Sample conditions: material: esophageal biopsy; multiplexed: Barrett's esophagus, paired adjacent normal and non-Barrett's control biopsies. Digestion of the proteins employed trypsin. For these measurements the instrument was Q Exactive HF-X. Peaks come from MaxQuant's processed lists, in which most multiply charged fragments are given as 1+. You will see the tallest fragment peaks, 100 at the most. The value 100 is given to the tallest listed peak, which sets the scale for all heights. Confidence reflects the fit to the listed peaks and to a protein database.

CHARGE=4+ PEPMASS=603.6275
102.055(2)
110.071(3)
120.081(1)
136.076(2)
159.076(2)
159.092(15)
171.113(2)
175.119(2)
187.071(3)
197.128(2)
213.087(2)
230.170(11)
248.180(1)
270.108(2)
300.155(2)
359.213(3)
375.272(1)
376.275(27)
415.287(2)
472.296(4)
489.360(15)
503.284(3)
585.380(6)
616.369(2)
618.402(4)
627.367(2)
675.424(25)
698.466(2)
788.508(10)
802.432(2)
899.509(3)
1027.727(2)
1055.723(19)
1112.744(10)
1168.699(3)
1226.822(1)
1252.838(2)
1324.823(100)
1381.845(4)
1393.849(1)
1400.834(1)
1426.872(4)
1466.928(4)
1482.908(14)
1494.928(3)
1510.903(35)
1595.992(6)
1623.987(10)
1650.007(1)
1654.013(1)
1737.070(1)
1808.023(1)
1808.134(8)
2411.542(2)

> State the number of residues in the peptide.
It has 15 residues.

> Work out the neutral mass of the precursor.
The neutral mass is 2410.481 Da, from (m/z − 1.00728) × 4.

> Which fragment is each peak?
y1 +K(tmt): 376.275
y2 +I: 489.360
y3 +E: 618.402
y4 +G: 675.424
y5 +L: 788.508
b1 +(tmt)-E: 359.213
b2 +I: 472.296
b3 +L: 585.380
b4 +L: 698.466
b5 +K(tmt): 1055.723
b6 +G: 1112.744
b8 +PD: 1324.823
b9 +W: 1510.903
b10 +I: 1623.987
b11 +L: 1737.070
a5: 1027.727
a9: 1482.908
a10: 1595.992
internal GE-CO: 159.076
internal LG: 171.113
internal GE: 187.071
internal PD: 213.087
internal GPD: 270.108
internal LGE: 300.155
internal K(tmt)G: 415.287
internal K(tmt)GPD: 627.367
immonium E: 102.055
immonium W: 159.092
tag ion: 230.170

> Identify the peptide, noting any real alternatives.
1. (tmt)-EILLK(tmt)GPDWILGEIK(tmt) | 99%